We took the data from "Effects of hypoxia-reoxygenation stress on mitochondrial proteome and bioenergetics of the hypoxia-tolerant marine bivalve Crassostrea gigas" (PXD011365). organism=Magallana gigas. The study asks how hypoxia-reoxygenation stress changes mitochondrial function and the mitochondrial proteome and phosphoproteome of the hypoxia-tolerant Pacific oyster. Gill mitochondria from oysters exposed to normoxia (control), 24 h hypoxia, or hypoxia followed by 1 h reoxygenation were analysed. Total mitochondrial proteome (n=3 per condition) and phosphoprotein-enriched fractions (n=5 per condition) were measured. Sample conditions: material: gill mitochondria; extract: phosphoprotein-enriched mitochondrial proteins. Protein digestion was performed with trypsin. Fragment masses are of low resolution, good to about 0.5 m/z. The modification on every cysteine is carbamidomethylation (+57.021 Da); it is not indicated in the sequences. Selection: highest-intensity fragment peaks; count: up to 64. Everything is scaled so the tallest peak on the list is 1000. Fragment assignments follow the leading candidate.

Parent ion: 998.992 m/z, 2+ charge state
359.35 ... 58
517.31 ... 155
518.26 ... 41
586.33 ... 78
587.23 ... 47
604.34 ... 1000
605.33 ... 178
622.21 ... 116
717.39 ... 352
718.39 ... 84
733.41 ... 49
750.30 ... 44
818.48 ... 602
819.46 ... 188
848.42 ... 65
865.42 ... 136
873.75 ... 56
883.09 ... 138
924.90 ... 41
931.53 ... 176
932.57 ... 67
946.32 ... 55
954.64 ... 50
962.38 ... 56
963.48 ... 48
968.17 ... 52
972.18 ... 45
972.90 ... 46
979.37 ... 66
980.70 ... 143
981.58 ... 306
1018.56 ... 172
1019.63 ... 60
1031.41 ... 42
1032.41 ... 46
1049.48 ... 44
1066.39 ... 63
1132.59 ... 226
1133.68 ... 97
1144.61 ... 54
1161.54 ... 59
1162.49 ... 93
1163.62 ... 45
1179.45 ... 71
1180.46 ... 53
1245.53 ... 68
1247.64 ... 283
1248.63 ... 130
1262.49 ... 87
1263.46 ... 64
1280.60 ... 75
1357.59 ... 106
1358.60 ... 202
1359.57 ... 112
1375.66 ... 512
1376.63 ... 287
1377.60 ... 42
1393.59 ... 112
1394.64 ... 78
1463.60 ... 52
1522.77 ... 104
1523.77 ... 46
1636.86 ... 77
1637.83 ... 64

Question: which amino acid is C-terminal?
That is arginine (R).

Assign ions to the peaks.
359.35  y3 +IAR
517.31  y5 +GT
604.34  y6 +S
717.39  y7 +I
818.48  y8 +T
931.53  y9 +L
1018.56  y10 +S
1132.59  y11 +N
1247.64  y12 +D
1375.66  y13 +Q
1522.77  y14 +F
1636.86  y15 +N
883.09  y16 2+ +Q
622.21  b5
750.30  b6 +Q
865.42  b7 +D
979.37  b8 +N
1066.39  b9 +S
1179.45  b10 +L
1280.60  b11 +T
1393.59  b12 +I
586.33  y6-H2O
1357.59  y13-H2O
1358.60  y13-NH3
733.41  b6-NH3
848.42  b7-NH3
962.38  b8-NH3
1049.48  b9-NH3
1161.54  b10-H2O
1162.49  b10-NH3
1262.49  b11-H2O
1463.60  b13-NH3
518.26  y5 isotope
605.33  y6 isotope
718.39  y7 isotope
819.46  y8 isotope
932.57  y9 isotope
1019.63  y10 isotope
1133.68  y11 isotope
1163.62  b10-NH3 isotope
1180.46  b10 isotope
1248.63  y12 isotope
1359.57  y13-NH3 isotope
1394.64  b12 isotope
1523.77  y14 isotope
1637.83  y15 isotope

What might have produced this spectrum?
#1 MTQNFQDNSLTISGTIAR (0.99)

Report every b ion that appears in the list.
b5, b6, b7, b8, b9, b10, b11 and b12.